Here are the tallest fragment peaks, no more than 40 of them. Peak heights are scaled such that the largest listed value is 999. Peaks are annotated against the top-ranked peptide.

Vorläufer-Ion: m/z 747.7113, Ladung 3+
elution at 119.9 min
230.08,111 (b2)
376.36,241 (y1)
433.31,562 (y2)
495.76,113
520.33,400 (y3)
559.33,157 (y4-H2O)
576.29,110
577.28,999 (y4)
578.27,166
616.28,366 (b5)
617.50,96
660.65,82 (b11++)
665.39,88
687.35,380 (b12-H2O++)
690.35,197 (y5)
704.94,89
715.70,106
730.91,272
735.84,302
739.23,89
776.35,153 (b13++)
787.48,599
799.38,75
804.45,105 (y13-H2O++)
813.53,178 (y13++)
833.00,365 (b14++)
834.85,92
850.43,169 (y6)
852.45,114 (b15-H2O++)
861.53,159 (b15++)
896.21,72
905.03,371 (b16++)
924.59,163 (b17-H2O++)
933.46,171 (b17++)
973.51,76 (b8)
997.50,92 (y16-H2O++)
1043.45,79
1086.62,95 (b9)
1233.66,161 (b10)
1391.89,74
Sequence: TQC[Carbamidomethyl]LINQDLFSAC[Carbamidomethyl]IGSGK[TMT6plex] (99%)
Molecular formula: C92[13C]4H158N25[15N]O31S2; Precursor mass error: -0.5 ppm; Backbone bonds with an ion: 12 of 17; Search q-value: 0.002; Protein match: Ankyrin repeat protein (PAPYR_10338, A0ABQ8U654); Precursor neutral mass: 2240.112 Da; Residues the ladder does not order: T1-Q2, C3-I5, N6-D8

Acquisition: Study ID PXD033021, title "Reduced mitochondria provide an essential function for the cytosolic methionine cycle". This one is from Paratrimastix pyriformis. Conditions of this sample: material: cells; tmt channels: differential centrifugation subcellular fractions (LOPIT). Digest: trypsin. The instrument was Orbitrap Fusion, and the fragmentation method was CID. Fragment m/z values are accurate only to about 0.5.